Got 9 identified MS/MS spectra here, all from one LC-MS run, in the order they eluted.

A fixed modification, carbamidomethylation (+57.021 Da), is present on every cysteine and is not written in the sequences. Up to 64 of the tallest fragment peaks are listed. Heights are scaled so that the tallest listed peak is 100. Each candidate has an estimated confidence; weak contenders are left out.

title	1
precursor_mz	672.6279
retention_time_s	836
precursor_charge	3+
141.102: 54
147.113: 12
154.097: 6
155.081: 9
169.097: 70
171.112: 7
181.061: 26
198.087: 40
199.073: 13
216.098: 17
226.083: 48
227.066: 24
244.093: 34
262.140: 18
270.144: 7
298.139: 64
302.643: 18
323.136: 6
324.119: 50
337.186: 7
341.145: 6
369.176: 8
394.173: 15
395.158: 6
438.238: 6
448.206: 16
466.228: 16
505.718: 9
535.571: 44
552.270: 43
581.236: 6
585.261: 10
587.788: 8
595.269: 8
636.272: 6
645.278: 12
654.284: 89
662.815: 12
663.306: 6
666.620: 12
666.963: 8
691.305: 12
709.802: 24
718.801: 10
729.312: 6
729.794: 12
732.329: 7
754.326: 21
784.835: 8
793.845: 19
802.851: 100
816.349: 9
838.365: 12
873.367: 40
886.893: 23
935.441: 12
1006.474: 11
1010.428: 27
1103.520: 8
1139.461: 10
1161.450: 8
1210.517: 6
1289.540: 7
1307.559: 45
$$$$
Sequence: QDPAPAEPAEHGSGSHGEDK
Confidence: 0.99
Other candidates: -
Modifications: none; Taxon: Echinococcus multilocularis
Peak assignments: 147.113 = y1, 262.140 = y2, 448.206 = y4, 585.261 = y5, 729.312 = y7, 816.349 = y8, 873.367 = y9, 1010.428 = y10, 505.718 = y10 2+, 1139.461 = y11, 1210.517 = y12, 1307.559 = y13, 654.284 = y13 2+, 718.801 = y14 2+, 754.326 = y15 2+, 802.851 = y16 2+, 838.365 = y17 2+, 886.893 = y18 2+, 244.093 = b2, 341.145 = b3, 784.835 = b16 2+, 1289.540 = y13-H2O, 645.278 = y13-H2O 2+, 709.802 = y14-H2O 2+, 793.845 = y16-H2O 2+, 226.083 = b2-H2O, 227.066 = b2-NH3, 323.136 = b3-H2O, 324.119 = b3-NH3, 394.173 = b4-H2O, 395.158 = b4-NH3, 691.305 = b7-H2O, 216.098 = a2, 666.620 = parent-H2O 3+, 141.102 = internal PA-CO, 169.097 = internal PA, 298.139 = internal PAE, 337.186 = internal PAPA, 369.176 = internal APAE, 466.228 = internal PAPAE, 595.269 = internal PAEPAE

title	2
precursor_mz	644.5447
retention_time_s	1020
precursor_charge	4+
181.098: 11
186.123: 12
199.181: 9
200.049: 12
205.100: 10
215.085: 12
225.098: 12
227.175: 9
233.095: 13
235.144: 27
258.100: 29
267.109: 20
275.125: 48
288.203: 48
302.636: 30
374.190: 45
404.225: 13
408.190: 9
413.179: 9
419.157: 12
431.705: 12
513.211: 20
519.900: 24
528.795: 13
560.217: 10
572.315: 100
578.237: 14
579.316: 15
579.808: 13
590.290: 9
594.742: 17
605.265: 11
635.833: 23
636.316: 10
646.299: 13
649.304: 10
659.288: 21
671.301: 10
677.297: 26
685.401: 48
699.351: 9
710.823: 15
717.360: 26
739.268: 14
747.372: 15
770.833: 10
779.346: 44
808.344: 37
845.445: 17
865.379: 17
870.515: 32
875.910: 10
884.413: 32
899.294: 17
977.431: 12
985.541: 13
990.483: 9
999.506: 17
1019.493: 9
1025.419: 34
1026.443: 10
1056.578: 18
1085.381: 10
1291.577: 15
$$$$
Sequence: HHSESVMPLHETNVDDSRNNEK
Confidence: 0.90
Other candidates: -
Modifications: none; Taxon: Echinococcus multilocularis
Peak assignments: 747.372 = y6, 374.190 = y6 2+, 431.705 = y7 2+, 977.431 = y8, 1291.577 = y11, 646.299 = y11 2+, 710.823 = y12 2+, 779.346 = y13 2+, 519.900 = y13 3+, 884.413 = y15 2+, 275.125 = b2, 578.237 = b5, 677.297 = b6, 808.344 = b7, 770.833 = y13-NH3 2+, 875.910 = y15-NH3 2+, 990.483 = y17-H2O 2+, 560.217 = b5-H2O, 659.288 = b6-H2O, 649.304 = a6

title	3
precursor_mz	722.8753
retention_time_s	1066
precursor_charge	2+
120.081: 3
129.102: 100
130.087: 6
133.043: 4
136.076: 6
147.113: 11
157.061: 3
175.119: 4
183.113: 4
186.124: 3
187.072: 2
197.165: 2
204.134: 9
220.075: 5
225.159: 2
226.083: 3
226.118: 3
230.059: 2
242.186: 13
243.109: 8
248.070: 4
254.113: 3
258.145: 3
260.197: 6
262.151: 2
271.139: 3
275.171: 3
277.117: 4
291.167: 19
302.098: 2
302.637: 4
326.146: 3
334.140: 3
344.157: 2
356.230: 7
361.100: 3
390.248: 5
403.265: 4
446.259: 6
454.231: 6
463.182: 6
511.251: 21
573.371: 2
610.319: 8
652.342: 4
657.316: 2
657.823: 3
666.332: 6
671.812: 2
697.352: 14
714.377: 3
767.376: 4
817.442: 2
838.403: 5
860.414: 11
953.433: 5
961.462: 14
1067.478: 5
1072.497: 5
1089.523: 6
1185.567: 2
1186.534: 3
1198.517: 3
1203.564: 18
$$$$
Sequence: LKNQTYSVGYSGK
Confidence: 0.99
Other candidates: -
Modifications: none; Taxon: Echinococcus multilocularis
Peak assignments: 147.113 = y1, 204.134 = y2, 291.167 = y3, 454.231 = y4, 511.251 = y5, 610.319 = y6, 697.352 = y7, 860.414 = y8, 961.462 = y9, 1089.523 = y10, 1203.564 = y11, 666.332 = y12 2+, 242.186 = b2, 356.230 = b3, 129.102 = y1-H2O, 130.087 = y1-NH3, 186.124 = y2-H2O, 1072.497 = y10-NH3, 1186.534 = y11-NH3, 657.823 = y12-NH3 2+, 225.159 = b2-NH3, 243.109 = internal NQ, 326.146 = internal NQT-H2O, 344.157 = internal NQT, 136.076 = Imm-Y

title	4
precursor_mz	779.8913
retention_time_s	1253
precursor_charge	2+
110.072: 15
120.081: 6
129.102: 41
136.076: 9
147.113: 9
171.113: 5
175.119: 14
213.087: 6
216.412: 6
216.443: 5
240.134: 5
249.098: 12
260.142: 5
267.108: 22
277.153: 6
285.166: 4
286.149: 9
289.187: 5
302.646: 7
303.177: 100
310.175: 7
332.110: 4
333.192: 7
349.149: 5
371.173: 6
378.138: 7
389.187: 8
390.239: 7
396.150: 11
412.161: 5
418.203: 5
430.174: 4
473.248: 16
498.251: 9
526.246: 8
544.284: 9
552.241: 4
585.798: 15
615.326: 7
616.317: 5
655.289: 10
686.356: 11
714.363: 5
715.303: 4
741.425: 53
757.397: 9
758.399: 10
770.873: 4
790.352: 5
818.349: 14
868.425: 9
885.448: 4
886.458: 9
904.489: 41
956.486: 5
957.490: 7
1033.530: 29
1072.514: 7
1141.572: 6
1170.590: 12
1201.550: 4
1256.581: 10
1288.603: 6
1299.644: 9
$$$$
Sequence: MKEHEYPLIDQR
Confidence: 0.99
Other candidates: -
Modifications: none; Taxon: Echinococcus multilocularis
Peak assignments: 175.119 = y1, 303.177 = y2, 418.203 = y3, 741.425 = y6, 904.489 = y7, 1033.530 = y8, 1170.590 = y9, 585.798 = y9 2+, 1299.644 = y10, 714.363 = y11 2+, 260.142 = b2, 389.187 = b3, 526.246 = b4, 655.289 = b5, 818.349 = b6, 1141.572 = b9, 285.166 = y2-H2O, 286.149 = y2-NH3, 371.173 = b3-H2O, 498.251 = a4, 790.352 = a6, 770.873 = parent-H2O 2+, 249.098 = internal EH-H2O, 267.108 = internal EH, 378.138 = internal EHE-H2O, 396.150 = internal EHE, 412.161 = internal HEY-H2O, 430.174 = internal HEY, 110.072 = Imm-H, 136.076 = Imm-Y
Probable co-eluting peptide: IGVSEDAQAAAAPGGSR, 2+, precursor 778.89. Ions: 171.113 = b2, 473.248 = y5, 544.284 = y6, 686.356 = y8, 757.397 = y9, 885.448 = y10, 956.486 = y11

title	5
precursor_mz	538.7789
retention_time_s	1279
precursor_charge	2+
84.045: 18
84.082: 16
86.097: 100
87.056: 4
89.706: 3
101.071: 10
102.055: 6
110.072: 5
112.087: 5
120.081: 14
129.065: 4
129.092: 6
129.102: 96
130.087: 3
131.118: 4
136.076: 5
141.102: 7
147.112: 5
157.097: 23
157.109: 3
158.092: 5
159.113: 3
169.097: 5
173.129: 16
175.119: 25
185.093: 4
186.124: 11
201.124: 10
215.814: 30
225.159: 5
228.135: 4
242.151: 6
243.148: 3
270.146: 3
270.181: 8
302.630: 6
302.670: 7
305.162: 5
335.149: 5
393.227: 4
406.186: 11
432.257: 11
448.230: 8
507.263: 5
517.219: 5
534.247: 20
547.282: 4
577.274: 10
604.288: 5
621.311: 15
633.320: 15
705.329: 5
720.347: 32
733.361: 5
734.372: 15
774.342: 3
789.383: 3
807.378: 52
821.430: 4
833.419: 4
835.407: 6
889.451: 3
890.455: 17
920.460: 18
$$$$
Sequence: GVLSSVQACR
Confidence: 0.99
Other candidates: -
Modifications: only the fixed ones; Taxon: Echinococcus multilocularis
Peak assignments: 175.119 = y1, 335.149 = y2, 406.186 = y3, 534.247 = y4, 633.320 = y5, 720.347 = y6, 807.378 = y7, 920.460 = y8, 157.097 = b2, 270.181 = b3, 157.109 = y1-H2O, 158.092 = y1-NH3, 517.219 = y4-NH3, 129.102 = a2, 173.129 = internal LS-CO, 201.124 = internal LS, 228.135 = internal VQ, 84.045 = Imm-Q-NH3, 86.097 = Imm-L/I, 101.071 = Imm-Q, 112.087 = Imm-R-NH3

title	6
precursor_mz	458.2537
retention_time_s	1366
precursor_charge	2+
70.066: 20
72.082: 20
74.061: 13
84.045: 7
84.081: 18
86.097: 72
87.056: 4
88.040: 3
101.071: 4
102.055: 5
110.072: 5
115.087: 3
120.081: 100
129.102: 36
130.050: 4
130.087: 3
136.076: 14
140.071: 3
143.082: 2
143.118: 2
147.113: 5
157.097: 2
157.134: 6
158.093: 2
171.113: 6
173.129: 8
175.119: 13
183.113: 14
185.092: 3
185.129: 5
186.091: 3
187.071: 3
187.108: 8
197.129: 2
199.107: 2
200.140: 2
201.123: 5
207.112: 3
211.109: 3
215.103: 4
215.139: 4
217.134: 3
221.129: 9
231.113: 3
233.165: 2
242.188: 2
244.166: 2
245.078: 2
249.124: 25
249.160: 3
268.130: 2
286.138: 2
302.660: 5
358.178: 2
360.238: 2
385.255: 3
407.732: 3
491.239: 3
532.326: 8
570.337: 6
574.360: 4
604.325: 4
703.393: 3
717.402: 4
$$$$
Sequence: TPFGQPLR
Confidence: 0.90
Other candidates: -
Modifications: none; Taxon: Echinococcus multilocularis
Peak assignments: 175.119 = y1, 385.255 = y3, 570.337 = y5, 717.402 = y6, 407.732 = y7 2+, 199.107 = b2, 158.093 = y1-NH3, 74.061 = a1, 171.113 = a2, 70.066 = Imm-P, 84.045 = Imm-Q-NH3, 86.097 = Imm-L/I, 101.071 = Imm-Q, 120.081 = Imm-F

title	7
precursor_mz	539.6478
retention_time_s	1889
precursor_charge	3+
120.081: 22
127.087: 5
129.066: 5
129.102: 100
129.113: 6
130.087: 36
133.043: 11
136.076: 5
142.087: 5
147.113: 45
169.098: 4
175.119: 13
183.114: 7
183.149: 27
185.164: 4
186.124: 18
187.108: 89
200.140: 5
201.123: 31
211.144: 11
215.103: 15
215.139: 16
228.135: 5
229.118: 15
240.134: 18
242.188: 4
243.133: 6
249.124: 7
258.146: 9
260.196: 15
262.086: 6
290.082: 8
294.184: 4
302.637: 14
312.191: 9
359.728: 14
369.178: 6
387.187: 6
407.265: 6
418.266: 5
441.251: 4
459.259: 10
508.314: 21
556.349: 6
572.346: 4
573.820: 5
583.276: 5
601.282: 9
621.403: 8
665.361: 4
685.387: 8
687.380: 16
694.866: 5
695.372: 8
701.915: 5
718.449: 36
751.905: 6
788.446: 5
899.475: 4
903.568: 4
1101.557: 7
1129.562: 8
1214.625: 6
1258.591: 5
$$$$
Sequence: DVEKELGKPITFLK
Confidence: 0.99
Other candidates: -
Modifications: none; Taxon: Echinococcus multilocularis
Peak assignments: 147.113 = y1, 260.196 = y2, 407.265 = y3, 508.314 = y4, 621.403 = y5, 718.449 = y6, 359.728 = y6 2+, 903.568 = y8, 701.915 = y12 2+, 215.103 = b2, 601.282 = b5, 899.475 = b8, 129.102 = y1-H2O, 130.087 = y1-NH3, 242.188 = y2-H2O, 583.276 = b5-H2O, 187.108 = a2, 294.184 = internal PIT-H2O, 312.191 = internal PIT, 369.178 = internal EKE-H2O, 387.187 = internal EKE, 459.259 = internal PITF, 572.346 = internal PITFL, 120.081 = Imm-F

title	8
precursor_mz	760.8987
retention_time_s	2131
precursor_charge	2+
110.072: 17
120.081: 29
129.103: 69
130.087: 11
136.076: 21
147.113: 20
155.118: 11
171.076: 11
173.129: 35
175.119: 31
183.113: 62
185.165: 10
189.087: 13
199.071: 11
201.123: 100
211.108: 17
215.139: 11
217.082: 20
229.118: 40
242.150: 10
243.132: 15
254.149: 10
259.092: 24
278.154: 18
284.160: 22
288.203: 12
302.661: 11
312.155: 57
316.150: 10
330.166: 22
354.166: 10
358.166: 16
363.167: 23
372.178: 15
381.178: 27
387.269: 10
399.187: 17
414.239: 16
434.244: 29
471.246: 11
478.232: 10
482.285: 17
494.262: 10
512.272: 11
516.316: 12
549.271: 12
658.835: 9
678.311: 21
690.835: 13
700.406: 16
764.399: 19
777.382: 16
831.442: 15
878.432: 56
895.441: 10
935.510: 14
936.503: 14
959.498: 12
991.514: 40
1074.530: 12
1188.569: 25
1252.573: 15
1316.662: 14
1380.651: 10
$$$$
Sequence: EVTSLITVEDGVMK
Confidence: 0.99
Other candidates: -
Modifications: none; Taxon: Echinococcus multilocularis
Peak assignments: 147.113 = y1, 278.154 = y2, 434.244 = y4, 549.271 = y5, 678.311 = y6, 777.382 = y7, 878.432 = y8, 991.514 = y9, 229.118 = b2, 330.166 = b3, 129.103 = y1-H2O, 130.087 = y1-NH3, 211.108 = b2-H2O, 312.155 = b3-H2O, 399.187 = b4-H2O, 512.272 = b5-H2O, 201.123 = a2

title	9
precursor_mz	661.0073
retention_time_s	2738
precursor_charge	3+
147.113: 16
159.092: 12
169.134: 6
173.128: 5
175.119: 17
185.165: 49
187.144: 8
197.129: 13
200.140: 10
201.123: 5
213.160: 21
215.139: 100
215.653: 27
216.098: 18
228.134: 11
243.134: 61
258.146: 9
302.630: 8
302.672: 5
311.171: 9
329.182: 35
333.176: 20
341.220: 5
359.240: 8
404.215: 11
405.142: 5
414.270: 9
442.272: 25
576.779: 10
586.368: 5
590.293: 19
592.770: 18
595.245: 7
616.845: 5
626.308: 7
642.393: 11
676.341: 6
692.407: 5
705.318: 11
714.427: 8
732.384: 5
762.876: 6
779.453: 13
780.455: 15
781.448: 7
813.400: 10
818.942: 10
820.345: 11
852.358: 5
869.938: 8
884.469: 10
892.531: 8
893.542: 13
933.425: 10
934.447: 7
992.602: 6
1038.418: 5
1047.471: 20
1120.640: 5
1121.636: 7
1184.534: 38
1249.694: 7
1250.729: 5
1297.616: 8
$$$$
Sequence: LEITNLIHNLDDWAGEK
Confidence: 0.99
Other candidates: -
Modifications: none; Taxon: Echinococcus multilocularis
Peak assignments: 147.113 = y1, 333.176 = y3, 404.215 = y4, 590.293 = y5, 705.318 = y6, 820.345 = y7, 933.425 = y8, 1047.471 = y9, 1184.534 = y10, 592.770 = y10 2+, 1297.616 = y11, 762.876 = y13 2+, 813.400 = y14 2+, 869.938 = y15 2+, 243.134 = b2, 258.146 = y2-H2O, 780.455 = b7-NH3, 215.139 = a2, 200.140 = internal NL-CO, 216.098 = internal TN, 228.134 = internal NL, 311.171 = internal ITN-H2O, 329.182 = internal ITN, 341.220 = internal NLI, 159.092 = Imm-W
Probable co-eluting peptide: VIMGSEIQEVLHSLPAVR, 3+, precursor 660.03. Ions: 175.119 = y1, 213.160 = b2, 642.393 = y6, 779.453 = y7, 892.531 = y8, 1120.640 = y10

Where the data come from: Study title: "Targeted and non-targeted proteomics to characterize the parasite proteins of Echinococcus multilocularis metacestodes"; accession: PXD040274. Sample: Echinococcus multilocularis. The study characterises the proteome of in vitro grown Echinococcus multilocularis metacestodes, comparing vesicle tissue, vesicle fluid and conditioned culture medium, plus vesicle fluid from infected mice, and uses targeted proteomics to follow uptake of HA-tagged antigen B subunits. Experimental condition: material: metacestode vesicle tissue; method: nanoLC C18, Q Exactive, data-dependent label-free. Proteins were proteolysed with trypsin. Fragmentation mode: HCD.